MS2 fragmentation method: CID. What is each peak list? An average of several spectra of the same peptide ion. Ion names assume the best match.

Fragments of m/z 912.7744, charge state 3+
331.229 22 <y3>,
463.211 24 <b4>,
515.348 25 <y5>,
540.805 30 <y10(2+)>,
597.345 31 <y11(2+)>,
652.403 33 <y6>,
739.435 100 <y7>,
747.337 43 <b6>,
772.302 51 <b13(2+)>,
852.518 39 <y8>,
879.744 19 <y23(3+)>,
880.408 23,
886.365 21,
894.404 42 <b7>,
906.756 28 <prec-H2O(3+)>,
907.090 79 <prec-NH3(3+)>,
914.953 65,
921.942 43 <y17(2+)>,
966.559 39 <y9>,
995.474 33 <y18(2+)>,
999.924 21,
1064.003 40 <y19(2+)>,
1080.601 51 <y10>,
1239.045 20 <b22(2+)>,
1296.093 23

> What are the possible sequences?
VSEFFHFGC(cam)TSEDINNLSHALALK
Reliability: 99%
Not ruled out: none in contention